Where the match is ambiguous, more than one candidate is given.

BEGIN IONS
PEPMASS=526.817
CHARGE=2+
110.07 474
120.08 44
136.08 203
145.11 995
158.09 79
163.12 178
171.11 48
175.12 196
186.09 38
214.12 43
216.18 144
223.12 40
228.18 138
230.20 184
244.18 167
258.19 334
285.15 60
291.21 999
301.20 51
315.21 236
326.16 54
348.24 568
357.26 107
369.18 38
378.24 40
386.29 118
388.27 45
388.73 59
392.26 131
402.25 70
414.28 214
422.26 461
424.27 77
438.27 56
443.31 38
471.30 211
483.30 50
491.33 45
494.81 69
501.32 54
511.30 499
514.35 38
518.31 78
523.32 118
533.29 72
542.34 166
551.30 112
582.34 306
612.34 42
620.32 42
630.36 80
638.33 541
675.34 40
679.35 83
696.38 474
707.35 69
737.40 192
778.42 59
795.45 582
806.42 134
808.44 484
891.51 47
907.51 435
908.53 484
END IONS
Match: [iTRAQ4plex]-IVNAYGK[iTRAQ4plex], probability 90%
Modifications: an iTRAQ 4-plex tag on the N-terminus and an iTRAQ 4-plex tag on K7
Source protein: Carboxypeptidase A5 (Cpa5, Q8R4H4)
Organism: Mus musculus
Fragment matches:
ion	m/z
Imm-Y	136.08
whole tag	145.11
a1	230.20
b1	258.19
internal VNA	285.15
y1	291.21
y2	348.24
b2	357.26
a3	443.31
b3	471.30
y3	511.30
a4	514.35
precursor-NH3²⁺	518.31
b4	542.34
y4	582.34
y5-NH3	679.35
y5	696.38
y6-NH3	778.42
y6	795.45

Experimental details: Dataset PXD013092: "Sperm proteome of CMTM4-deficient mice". The sample derives from Mus musculus. Sample conditions: material: sperm; itraq mix: Cmtm4 knockout and wild type. The proteins were cleaved with trypsin. Data were collected on Q Exactive.